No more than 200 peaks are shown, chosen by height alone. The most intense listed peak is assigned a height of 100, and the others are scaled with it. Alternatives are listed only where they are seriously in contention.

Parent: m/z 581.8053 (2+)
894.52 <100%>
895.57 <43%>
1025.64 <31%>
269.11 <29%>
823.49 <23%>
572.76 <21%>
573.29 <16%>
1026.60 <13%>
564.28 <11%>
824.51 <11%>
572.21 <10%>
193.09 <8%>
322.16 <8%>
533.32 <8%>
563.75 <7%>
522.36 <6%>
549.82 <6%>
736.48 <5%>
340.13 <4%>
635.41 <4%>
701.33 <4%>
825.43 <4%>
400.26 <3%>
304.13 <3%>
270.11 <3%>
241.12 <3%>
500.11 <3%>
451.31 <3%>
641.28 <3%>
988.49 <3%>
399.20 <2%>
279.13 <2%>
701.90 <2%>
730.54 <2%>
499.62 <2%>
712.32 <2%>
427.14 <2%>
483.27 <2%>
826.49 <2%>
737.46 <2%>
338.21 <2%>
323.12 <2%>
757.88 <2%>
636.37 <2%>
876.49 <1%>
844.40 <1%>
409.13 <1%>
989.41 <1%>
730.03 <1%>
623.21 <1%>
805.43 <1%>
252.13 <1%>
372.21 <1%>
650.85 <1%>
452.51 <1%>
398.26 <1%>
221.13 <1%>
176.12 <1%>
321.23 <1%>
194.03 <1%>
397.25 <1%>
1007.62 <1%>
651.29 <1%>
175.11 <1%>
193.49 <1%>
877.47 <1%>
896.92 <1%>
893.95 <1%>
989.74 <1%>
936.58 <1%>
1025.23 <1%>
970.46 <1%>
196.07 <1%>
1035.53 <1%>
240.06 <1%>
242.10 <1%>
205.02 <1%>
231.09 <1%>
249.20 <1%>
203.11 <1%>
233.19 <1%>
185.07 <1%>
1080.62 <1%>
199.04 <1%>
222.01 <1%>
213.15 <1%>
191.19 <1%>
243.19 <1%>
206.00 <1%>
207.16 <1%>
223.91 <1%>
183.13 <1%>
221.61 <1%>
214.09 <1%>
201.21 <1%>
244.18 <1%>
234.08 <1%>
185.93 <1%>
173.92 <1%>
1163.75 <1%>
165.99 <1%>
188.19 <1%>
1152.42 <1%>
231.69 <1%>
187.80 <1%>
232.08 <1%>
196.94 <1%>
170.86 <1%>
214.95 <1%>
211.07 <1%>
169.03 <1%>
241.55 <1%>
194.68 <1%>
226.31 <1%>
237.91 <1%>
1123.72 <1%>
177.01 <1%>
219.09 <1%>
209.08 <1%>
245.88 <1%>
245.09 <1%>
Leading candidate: HMASTIALYR
Conf.: firm, 99%
Next best: none
Calculated mass: 1161.5965 Da | Precursor error: -0.4 ppm | Share of listed intensity explained: 71% | Protein match: Putative ATP-dependent RNA helicase YLR419W (YLR419W, Q06698) | Location: 137-146 | Species: Saccharomyces cerevisiae | Observed mass: 1161.596 Da | Residues the ladder does not order: none
Peak identities: 241.12 -> a2, 269.11 -> b2, 322.16 -> b3-H2O, 340.13 -> b3, 399.20 -> a4, 451.31 -> y3, 522.36 -> y4, 572.76 -> precursor-H2O++, 635.41 -> y5, 636.37 -> y5 13C, 641.28 -> b6, 712.32 -> b7, 736.48 -> y6, 737.46 -> y6 13C, 823.49 -> y7, 824.51 -> y7 13C, 825.43 -> b8, 826.49 -> b8 13C, 894.52 -> y8, 895.57 -> y8 13C, 988.49 -> b9, 989.41 -> b9 13C, 1025.64 -> y9, 1026.60 -> y9 13C

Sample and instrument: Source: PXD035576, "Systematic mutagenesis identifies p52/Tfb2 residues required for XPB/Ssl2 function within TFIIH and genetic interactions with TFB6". Species: Saccharomyces cerevisiae. Proteins were digested with trypsin. Spectrometer: Orbitrap Eclipse. Fragment masses are of low resolution, good to about 0.5 m/z.